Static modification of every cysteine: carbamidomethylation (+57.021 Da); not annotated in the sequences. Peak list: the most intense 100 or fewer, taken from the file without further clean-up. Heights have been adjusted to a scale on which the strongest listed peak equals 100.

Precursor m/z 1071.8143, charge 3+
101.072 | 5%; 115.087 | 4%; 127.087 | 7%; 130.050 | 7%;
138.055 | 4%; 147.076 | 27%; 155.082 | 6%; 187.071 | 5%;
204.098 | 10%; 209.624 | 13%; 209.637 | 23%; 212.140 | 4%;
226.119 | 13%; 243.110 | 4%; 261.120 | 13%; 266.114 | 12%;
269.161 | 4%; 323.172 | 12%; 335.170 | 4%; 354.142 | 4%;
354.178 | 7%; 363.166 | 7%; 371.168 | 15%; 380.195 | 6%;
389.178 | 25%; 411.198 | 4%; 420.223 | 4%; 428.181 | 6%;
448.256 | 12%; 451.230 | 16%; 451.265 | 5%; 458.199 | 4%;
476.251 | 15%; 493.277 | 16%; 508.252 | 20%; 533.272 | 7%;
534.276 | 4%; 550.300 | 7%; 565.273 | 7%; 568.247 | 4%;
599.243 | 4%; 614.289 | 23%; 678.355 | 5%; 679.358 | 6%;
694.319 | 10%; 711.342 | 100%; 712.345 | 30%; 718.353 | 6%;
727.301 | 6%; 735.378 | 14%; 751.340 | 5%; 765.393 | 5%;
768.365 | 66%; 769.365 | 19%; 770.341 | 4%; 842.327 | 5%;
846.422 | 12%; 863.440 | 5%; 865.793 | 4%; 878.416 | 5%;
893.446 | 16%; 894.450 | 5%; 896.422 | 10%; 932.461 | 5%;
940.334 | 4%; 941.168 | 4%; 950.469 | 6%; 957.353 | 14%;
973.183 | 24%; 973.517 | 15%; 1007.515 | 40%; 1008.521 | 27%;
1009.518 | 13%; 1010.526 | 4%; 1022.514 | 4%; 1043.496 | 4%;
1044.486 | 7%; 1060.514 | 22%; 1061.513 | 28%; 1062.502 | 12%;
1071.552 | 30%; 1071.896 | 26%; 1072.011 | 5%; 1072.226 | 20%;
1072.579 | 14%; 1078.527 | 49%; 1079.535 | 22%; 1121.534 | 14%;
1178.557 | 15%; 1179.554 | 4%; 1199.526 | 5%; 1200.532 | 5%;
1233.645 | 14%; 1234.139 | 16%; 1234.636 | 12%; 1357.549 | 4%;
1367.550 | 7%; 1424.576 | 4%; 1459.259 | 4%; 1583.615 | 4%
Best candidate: QGPPLGGQQSQPSAGDGNQDDGPQQGPPQQGGQ as its M+1 isotope
Confidence in the match: 85%
Alternative assignments: none of these - 15%
Elemental formula: C129H198N44O53 | Calculated mass: 3211.4151 Da | Intensity explained: 59% | Bonds covered: 17 of 32 | Neutral mass: 3212.421 Da (M+1 peak)
Explained peaks: 101.072 a1, 127.087 internal GP-CO, 130.050 y1-NH3, 147.076 y1, 155.082 internal GP, 187.071 y2-NH3, 204.098 y2, 226.119 internal QP, 243.110 y3-H2O, 261.120 y3, 266.114 b3-NH3, 323.172 internal PPQ, 354.178 internal PQQ, 363.166 b4-NH3, 371.168 y4-H2O, 380.195 b4, 389.178 y4, 411.198 internal GPQQ, 428.181 internal PSAGD, 451.230 internal PPQQ, 476.251 b5-NH3, 493.277 b5, 508.252 internal PQQGP, 533.272 b6-NH3, 534.276 b6-NH3+i, 550.300 b6, 565.273 internal PPQQGG, 614.289 y6, 694.319 y7-NH3, 711.342 y7, 712.345 y7+i, 718.353 b8-NH3, 735.378 b8, 751.340 y8-NH3, 768.365 y8, 769.365 y8+i, 863.440 b9, 896.422 y9, 932.461 b10-H2O, 950.469 b10, 1060.514 b11-H2O, 1061.513 b11-H2O+i, 1078.527 b11, 1079.535 b11+i, 1121.534 y11, 1178.557 y12, 1179.554 y12+i

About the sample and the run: This one is from Homo sapiens. Sample conditions: material: stimulated saliva; extract: LysC and trypsin digest; method: nano-LC C18 reversed phase, Q Exactive HF, top12 DDA HCD. Which fragmentation method? HCD.